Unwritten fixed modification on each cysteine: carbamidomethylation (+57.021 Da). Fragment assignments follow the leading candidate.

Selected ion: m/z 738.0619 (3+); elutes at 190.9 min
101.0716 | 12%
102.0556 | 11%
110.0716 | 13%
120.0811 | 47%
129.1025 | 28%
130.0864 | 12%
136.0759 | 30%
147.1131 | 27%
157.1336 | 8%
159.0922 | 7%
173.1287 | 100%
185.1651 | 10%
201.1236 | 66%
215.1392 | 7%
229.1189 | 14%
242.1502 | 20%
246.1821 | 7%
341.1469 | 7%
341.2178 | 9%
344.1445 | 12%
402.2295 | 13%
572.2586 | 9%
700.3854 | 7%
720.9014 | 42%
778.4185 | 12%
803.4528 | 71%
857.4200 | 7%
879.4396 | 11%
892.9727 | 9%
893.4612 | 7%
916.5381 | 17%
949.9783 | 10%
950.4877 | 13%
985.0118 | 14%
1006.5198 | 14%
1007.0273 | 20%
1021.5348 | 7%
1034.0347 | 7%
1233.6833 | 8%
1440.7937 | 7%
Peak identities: 147.1131 = y1, 803.4528 = y7, 402.2295 = y7^2, 916.5381 = y8, 1440.7937 = y13, 720.9014 = y13^2, 778.4185 = y14^2, 949.9783 = y17^2, 1006.5198 = y18^2, 201.1236 = b2, 129.1025 = y1-H2O, 130.0864 = y1-NH3, 173.1287 = a2, 229.1189 = int LD, 341.1469 = int PEN, 344.1445 = int LDD, 101.0716 = imm Q, 102.0556 = imm E, 120.0811 = imm F, 950.4877 = y17^2+i, 1007.0273 = y18^2+i
Possible peptides:
1) TVLDDLDPENALLPAGFRQK (0.90)
Modifications: none
Monoisotopic mass: 2211.1535 Da
Bonds covered: 7 of 19
From protein: Tropomodulin-3 (TMOD3, Q9NYL9)
Taxon: Homo sapiens

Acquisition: Organism(s): Homo sapiens. Sample details: method: Q Exactive, LC-MS/MS. The technique used to fragment the peptides was HCD.